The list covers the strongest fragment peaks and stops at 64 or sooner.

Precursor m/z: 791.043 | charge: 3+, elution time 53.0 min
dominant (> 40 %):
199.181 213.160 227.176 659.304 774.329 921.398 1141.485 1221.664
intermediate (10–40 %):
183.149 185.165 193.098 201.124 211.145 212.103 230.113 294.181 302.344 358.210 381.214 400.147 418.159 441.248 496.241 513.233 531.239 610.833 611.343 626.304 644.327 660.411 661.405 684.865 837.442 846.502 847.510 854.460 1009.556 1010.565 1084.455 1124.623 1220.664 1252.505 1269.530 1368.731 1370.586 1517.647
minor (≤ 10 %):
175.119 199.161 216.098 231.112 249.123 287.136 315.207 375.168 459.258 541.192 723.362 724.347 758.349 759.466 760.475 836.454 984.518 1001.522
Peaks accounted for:
- a2, 199.181
- y9, 1141.485
- y7, 921.398
- y5, 659.304
- y6, 774.329
- b2, 227.176
- int. TQ-H2O, 212.103
- y3, 381.214
- int. TQ, 230.113
- y10-NH3, 1252.505
- b6, 644.327
- y11, 1370.586
- y8, 1084.455
- int. PL, 211.145
- y4, 496.241
- int. SDNT, 418.159
- b8, 854.460
- int. PLF, 358.210
- y2, 294.181
- int. PL-CO, 183.149
- b8-NH3, 837.442
- y10, 1269.530
- y12, 1517.647
- int. IS, 201.124
- int. FT-H2O, 231.112
- int. TPLF, 459.258
- int. TQG, 287.136
- int. NT, 216.098
- b8-H2O, 836.454
- b9, 1001.522
- b7-H2O, 723.362
- int. FT, 249.123
- b7-NH3, 724.347
- int. FDYD, 541.192
Top candidate: IISDNTPLFTQGYFDYDSFK - 0.99
Monoisotopic mass: 2370.1056 Da; Matched intensity: 59%; Stretches of unproven order: S3-T6, P7-L8, F19-K20

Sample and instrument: The biological material was derived from Giardia duodenalis assemblage B. Experimental condition: strain: WBC6; material: trophozoites; genotype: wild type (untransfected); medium: modified TYI-S-33. Proteolysis was carried out with trypsin. Acquired on Q Exactive HF with HCD.